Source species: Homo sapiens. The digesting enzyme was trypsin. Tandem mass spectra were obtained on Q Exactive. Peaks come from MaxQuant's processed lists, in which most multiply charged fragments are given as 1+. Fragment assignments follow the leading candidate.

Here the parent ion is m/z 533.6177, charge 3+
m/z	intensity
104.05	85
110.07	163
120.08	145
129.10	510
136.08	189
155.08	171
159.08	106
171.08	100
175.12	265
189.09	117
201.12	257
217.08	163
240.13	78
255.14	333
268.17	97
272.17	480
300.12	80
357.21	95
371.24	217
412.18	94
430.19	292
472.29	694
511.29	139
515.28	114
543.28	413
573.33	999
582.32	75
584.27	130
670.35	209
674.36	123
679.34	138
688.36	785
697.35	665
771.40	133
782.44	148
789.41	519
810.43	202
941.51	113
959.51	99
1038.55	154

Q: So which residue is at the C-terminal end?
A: R, arginine.

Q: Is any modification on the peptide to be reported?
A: No reportable modification.

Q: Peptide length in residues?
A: 15 residues.

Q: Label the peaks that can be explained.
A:
ion	m/z
y1	175.12
y2	272.17
y3	371.24
y4	472.29
y5	573.33
y6	688.36
y7	789.41
y9	959.51
y14(2+)	771.40
b4	430.19
b5	543.28
b7	697.35
b8	810.43
y2-NH3	255.14
y6-H2O	670.35
y9-H2O	941.51
y10-H2O	1038.55
b4-H2O	412.18
b7-H2O	679.34
a2	159.08
a5	515.28
a8	782.44
internal PG	155.08
internal TD-CO	189.09
internal TV	201.12
internal TD	217.08
internal IPG	268.17
internal KDI	357.21

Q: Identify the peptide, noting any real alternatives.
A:
  GEKDIPGLTDTTVPR | very high

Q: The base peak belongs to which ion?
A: That's y5 at m/z 573.33, in other words the last 5 residues (TTVPR), charge 1+.

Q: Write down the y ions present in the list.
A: y1, y2, y3, y4, y5, y6, y7, y9 and y14.

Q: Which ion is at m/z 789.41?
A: What appears at m/z 789.41 is y7, namely the last 7 residues (TDTTVPR), charge 1+.

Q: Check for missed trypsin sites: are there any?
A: The number of missed sites is 1: after K3.